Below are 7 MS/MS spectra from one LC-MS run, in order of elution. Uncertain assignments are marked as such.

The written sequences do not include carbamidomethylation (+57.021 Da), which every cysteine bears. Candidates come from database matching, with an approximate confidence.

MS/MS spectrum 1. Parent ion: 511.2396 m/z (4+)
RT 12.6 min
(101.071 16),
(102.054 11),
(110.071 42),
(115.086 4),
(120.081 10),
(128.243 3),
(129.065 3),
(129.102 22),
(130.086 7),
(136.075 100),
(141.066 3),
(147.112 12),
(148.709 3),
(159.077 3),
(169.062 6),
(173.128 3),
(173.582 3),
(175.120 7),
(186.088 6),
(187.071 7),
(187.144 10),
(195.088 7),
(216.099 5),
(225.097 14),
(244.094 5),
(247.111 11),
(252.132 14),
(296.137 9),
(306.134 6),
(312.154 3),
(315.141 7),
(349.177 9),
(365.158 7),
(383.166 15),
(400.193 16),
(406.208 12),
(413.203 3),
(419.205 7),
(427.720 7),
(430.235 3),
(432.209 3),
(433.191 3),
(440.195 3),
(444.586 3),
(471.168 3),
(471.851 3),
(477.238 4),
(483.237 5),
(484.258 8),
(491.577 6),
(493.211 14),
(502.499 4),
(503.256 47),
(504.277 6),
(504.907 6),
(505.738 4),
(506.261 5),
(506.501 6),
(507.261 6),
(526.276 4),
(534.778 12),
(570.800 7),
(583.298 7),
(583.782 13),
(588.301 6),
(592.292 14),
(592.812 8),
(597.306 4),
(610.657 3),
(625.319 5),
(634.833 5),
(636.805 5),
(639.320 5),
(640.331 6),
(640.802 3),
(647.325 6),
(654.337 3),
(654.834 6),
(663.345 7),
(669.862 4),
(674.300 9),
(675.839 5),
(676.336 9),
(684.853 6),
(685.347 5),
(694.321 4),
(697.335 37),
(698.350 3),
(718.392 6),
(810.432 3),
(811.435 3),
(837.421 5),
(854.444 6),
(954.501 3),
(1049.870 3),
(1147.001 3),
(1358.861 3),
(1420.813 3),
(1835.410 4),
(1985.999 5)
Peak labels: 175.12 y1, 349.18 y3, 406.21 y4, 503.26 y5, 252.13 y5++, 697.34 y7, 427.72 y8++, 484.26 y9++, 534.78 y10++, 592.29 y11++, 225.10 b2, 296.14 b3, 383.17 b4, 674.30 b6, 312.15 y6-NH3++, 419.21 y8-NH3++, 526.28 y10-NH3++, 583.30 y11-H2O++, 583.78 y11-NH3++, 647.33 y12-H2O++, 675.84 y13-H2O++, 365.16 b4-H2O, 493.21 b5-H2O, 247.11 b5-H2O++, 141.07 SA-H2O internal, 159.08 SA internal, 186.09 GQ internal, 195.09 GH internal, 216.10 SQ internal, 244.09 QD internal, 101.07 immonium Q, 110.07 immonium H, 136.08 immonium Y
Plausible peptides:
#1 HSASQYGQDTIR[Deamidated]GHPGSSR - 0.80
#2 HSASQYGQ[Deamidated]DTIRGHPGSSR - 0.15
#3 HSASQYGQDTIRGHPGSSR as its M+1 isotope - 0.05

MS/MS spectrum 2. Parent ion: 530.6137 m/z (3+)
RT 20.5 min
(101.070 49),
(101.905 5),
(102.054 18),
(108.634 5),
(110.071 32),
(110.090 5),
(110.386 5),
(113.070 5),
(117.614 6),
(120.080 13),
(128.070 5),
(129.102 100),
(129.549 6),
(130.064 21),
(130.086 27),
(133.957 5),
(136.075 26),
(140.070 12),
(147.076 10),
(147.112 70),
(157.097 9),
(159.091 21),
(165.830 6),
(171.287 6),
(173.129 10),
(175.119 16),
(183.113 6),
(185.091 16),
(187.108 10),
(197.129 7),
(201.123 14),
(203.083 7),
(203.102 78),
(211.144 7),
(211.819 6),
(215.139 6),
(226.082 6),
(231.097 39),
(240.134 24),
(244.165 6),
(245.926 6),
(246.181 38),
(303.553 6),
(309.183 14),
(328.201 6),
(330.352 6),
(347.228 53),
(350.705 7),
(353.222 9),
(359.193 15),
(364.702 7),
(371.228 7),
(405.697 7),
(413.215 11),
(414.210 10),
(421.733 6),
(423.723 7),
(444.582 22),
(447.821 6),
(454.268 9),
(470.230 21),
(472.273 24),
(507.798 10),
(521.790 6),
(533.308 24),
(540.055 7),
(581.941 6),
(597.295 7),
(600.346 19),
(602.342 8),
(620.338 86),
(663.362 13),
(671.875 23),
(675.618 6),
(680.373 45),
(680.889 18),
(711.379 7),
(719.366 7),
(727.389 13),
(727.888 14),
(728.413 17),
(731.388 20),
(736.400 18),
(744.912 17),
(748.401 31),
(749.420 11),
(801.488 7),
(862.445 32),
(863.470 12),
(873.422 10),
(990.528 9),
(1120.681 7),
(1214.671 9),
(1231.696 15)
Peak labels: 147.11 y1, 246.18 y2, 347.23 y3, 533.31 y4, 620.34 y5, 748.40 y6, 862.45 y7, 680.37 y11++, 231.10 b2, 359.19 b3, 472.27 b4, 600.35 b5, 364.70 b6++, 129.10 y1-H2O, 130.09 y1-NH3, 454.27 b4-H2O, 711.38 b6-NH3, 413.22 b7-NH3++, 203.10 a2, 173.13 TV-CO internal, 183.11 TV-H2O internal, 201.12 TV internal, 371.23 EKL internal, 101.07 immonium Q, 102.05 immonium E, 159.09 immonium W
Plausible peptides:
#1 TEKLQQNQSWTVK - 0.99

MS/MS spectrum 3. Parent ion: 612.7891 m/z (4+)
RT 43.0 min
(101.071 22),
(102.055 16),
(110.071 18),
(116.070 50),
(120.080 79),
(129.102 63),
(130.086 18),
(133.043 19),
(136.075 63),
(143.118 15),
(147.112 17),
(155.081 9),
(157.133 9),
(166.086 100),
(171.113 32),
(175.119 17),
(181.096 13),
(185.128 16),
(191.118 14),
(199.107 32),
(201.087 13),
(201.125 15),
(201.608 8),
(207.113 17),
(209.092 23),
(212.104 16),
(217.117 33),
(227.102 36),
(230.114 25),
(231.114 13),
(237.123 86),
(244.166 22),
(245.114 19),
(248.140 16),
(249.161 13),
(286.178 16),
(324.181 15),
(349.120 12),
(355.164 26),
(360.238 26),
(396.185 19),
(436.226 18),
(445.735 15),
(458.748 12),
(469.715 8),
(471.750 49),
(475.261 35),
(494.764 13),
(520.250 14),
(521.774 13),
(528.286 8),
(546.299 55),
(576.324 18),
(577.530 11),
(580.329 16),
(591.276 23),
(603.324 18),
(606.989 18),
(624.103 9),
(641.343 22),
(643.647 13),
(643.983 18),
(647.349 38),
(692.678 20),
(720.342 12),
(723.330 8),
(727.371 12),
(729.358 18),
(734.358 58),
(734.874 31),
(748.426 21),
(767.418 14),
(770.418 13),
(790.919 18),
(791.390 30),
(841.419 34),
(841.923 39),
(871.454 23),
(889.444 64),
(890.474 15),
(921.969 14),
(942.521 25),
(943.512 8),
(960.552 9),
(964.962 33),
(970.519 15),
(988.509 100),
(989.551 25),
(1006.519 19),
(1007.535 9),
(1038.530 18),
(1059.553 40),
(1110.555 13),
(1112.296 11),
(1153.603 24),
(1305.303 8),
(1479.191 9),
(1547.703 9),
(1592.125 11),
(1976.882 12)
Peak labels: 147.11 y1, 360.24 y3, 475.26 y4, 546.30 y5, 647.35 y6, 324.18 y6++, 734.36 y13++, 841.42 y15++, 964.96 y17++, 643.65 y17+++, 245.11 b2, 520.25 b4, 129.10 y1-H2O, 130.09 y1-NH3, 528.29 y5-H2O, 227.10 b2-H2O, 355.16 b3-H2O, 116.07 a1, 217.12 a2, 349.12 SCT internal, 101.07 immonium Q, 102.06 immonium E, 120.08 immonium F, 133.04 immonium C(cam), 643.98 y17+++ iso1, 841.92 y15++ iso1
Plausible peptides:
#1 [Acetyl]-TTQFSCTLGEKFEETTADGRK - 0.90

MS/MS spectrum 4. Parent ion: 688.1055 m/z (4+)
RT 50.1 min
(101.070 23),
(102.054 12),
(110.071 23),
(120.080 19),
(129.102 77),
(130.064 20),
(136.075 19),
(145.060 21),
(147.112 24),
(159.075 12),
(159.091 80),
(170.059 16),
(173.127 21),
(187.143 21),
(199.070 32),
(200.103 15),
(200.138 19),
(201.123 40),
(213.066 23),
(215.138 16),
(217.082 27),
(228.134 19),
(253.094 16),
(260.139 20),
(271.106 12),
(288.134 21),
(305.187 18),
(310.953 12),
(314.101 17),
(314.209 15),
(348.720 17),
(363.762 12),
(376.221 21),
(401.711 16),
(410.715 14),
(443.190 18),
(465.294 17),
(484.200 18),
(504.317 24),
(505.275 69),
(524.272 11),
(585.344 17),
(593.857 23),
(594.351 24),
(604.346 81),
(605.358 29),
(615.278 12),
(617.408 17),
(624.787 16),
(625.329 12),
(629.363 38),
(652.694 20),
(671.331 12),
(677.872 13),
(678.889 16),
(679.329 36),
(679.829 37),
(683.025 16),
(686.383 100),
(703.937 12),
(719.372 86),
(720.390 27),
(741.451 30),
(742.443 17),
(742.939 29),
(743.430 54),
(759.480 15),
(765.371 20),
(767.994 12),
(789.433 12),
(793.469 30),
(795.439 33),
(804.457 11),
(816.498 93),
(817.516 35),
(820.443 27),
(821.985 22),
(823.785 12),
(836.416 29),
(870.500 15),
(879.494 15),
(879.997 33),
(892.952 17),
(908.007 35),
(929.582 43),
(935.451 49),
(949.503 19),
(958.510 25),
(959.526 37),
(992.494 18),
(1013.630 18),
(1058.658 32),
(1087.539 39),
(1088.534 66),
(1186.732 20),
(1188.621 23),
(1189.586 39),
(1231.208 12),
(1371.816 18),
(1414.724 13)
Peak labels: 147.11 y1, 305.19 y3, 376.22 y4, 504.32 y5, 617.41 y6, 759.48 y8, 816.50 y9, 929.58 y10, 465.29 y10++, 629.36 y13++, 686.38 y14++, 742.94 y15++, 200.14 b2, 505.28 b5, 604.35 b6, 719.37 b7, 410.72 b8++, 935.45 b9, 129.10 y1-H2O, 741.45 y8-H2O, 742.44 y8-NH3, 677.87 y14-NH3++, 401.71 b8-H2O++, 200.10 GAA internal, 443.19 NAQE internal, 102.05 immonium E, 120.08 immonium F
Plausible peptides:
#1 KAFSAVDTDGN[Deamidated]GTINAQELGAALKATGK - 0.85
#2 KAFSAVDTDGNGTINAQELGAALKATGK as its M+1 isotope - 0.10
The 1 Da shift has two readings: isotope or deamidation.

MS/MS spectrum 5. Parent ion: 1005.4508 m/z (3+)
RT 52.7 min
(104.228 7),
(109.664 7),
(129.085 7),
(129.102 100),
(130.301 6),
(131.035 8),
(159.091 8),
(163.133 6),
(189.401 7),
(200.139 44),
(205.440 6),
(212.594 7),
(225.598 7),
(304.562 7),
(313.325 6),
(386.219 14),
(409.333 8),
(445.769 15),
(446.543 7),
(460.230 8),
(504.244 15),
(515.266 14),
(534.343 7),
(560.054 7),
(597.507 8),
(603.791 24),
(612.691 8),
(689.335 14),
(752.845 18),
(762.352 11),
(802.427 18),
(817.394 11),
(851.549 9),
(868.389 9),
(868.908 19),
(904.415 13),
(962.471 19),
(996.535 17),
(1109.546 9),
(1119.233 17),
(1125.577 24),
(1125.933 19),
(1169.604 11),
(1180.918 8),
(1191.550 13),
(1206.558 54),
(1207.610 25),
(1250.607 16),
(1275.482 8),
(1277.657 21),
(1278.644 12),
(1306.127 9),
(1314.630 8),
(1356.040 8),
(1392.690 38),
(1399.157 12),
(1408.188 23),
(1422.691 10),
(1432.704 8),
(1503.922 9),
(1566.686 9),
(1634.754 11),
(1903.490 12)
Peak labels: 504.24 y4, 689.34 y6, 1206.56 y10, 603.79 y10++, 200.14 b2, 386.22 b3, 515.27 b4, 904.42 b15++, 129.10 y1-H2O, 762.35 b6-NH3, 752.85 b12-H2O++, 159.09 immonium W
Plausible peptides:
#1 AKWETYFDHENTVDAPFCLNANENK as its M+1 isotope - 0.60

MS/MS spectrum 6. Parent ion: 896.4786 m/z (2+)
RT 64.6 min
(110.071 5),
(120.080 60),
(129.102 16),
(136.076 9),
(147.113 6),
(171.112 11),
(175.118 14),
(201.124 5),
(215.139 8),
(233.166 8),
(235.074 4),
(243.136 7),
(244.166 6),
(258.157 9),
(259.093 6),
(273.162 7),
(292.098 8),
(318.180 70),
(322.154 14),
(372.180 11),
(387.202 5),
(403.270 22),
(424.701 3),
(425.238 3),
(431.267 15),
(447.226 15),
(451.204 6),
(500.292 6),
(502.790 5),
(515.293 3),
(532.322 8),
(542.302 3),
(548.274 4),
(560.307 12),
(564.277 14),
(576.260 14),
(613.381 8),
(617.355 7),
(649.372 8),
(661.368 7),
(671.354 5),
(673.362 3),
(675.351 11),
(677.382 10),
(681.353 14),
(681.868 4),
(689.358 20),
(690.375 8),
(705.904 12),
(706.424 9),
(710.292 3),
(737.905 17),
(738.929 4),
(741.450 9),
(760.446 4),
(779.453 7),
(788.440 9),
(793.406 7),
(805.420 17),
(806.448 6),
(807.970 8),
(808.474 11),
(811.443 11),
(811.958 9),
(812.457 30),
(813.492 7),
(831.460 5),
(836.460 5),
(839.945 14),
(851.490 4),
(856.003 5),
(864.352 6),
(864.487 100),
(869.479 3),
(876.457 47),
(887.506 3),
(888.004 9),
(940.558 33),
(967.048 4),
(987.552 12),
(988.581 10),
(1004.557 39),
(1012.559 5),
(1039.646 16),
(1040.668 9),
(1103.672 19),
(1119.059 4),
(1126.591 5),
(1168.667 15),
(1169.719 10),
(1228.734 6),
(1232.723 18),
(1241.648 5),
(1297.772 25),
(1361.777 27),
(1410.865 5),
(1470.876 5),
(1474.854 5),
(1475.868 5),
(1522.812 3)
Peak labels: 175.12 y1, 322.15 y2, 451.20 y3, 564.28 y4, 805.42 y6, 876.46 y7, 1004.56 y8, 502.79 y8++, 681.35 y11++, 737.91 y12++, 811.44 y13++, 839.95 y14++, 171.11 b2, 318.18 b3, 431.27 b4, 560.31 b5, 689.36 b6, 987.55 b9, 258.16 y2-CH4SO, 812.46 y7-CH4SO, 940.56 y8-CH4SO, 1168.67 y10-CH4SO, 705.90 y12-CH4SO++, 542.30 b5-H2O, 403.27 a4, 864.49 precursor-CH4SO++, 447.23 GFIE internal, 120.08 immonium F
Plausible peptides:
#1 IGFIEEVKAQILEM[Oxidation]R - 0.90

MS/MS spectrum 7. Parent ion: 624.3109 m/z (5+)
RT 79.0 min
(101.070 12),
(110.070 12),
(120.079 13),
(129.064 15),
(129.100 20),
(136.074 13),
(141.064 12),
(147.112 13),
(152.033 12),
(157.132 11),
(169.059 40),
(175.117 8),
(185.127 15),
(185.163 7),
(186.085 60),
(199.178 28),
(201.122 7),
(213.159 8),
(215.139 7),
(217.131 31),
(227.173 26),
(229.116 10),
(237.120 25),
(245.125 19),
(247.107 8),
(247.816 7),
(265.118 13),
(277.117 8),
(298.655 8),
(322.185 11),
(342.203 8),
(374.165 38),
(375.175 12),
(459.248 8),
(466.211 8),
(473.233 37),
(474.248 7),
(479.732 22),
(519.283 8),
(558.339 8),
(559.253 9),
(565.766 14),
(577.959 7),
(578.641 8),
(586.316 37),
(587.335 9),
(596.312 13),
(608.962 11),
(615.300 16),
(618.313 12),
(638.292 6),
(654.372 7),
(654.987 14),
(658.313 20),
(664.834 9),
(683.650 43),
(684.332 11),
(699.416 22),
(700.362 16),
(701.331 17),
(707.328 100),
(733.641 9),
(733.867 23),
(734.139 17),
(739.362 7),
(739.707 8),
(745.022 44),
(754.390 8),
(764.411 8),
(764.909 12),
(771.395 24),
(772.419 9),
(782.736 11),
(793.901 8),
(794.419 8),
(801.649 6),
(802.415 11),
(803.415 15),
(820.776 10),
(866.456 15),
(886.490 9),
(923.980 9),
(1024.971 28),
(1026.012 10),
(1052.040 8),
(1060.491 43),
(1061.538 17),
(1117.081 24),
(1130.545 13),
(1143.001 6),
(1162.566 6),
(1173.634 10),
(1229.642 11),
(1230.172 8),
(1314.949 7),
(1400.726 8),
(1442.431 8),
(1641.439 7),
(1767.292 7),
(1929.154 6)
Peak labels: 175.12 y1, 322.19 y2, 459.25 y3, 596.31 y4, 298.66 y4++, 479.73 y7++, 565.77 y9++, 615.30 y10++, 664.83 y11++, 866.46 y15++, 577.96 y15+++, 1024.97 y18++, 683.65 y18+++, 1060.49 y19++, 707.33 y19+++, 745.02 y20+++, 782.74 y21+++, 186.09 b2, 559.25 b5, 658.31 b6, 771.40 b7, 169.06 b2-NH3, 754.39 b7-NH3, 342.20 EVL internal, 374.17 PFE internal, 473.23 PFEV internal, 586.32 PFEVL internal, 101.07 immonium Q, 110.07 immonium H, 120.08 immonium F, 136.07 immonium Y
Plausible peptides:
#1 GQPFEVLIIASDDGFKAVVGDAQYHHFR as its M+1 isotope - 0.90

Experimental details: Organism(s): Homo sapiens. Protease used: trypsin. Precursors were fragmented using HCD.